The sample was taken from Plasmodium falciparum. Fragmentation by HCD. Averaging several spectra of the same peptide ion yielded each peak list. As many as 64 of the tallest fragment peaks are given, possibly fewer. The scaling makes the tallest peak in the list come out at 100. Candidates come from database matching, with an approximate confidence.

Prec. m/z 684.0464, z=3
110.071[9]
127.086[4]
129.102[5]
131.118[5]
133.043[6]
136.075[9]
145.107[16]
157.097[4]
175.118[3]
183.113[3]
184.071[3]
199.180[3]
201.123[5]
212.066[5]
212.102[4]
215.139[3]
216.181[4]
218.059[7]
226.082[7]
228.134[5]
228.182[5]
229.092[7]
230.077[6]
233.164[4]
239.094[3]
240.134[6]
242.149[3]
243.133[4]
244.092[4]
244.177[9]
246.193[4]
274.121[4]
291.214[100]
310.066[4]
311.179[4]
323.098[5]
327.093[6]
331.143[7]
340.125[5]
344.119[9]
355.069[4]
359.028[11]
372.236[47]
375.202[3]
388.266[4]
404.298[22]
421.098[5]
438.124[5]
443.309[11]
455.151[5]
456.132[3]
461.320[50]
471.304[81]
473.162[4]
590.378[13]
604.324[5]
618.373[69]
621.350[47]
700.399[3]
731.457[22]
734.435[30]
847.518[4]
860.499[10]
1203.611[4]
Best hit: [iTRAQ4plex]-VQVFIENNDILC[Carbamidomethyl]GLK[iTRAQ4plex]
Conf.: 0.99
Calculated monoisotopic mass: 2049.1172 Da; Intensity explained: 81%; Bond coverage: 12 of 14
Identified fragments:
291.214: y1
404.298: y2
461.320: y3
621.350: y4
311.179: y4++
734.435: y5
847.518: y6
244.177: b1
372.236: b2
471.304: b3
618.373: b4
731.457: b5
860.499: b6
1203.611: b9
604.324: y4-NH3
216.181: a1
443.309: a3
590.378: a4
215.139: internal-IE-CO
218.059: internal-C[Carbamidomethyl]G
226.082: internal-EN-H2O
228.134: internal-QV
229.092: internal-NN
230.077: internal-ND
243.133: internal-IE
244.092: internal-EN
274.121: internal-LC[Carbamidomethyl]
331.143: internal-LC[Carbamidomethyl]G
344.119: internal-NND
375.202: internal-QVF
473.162: internal-ENND
133.043: Imm-C(cam)
145.107: cleaved tag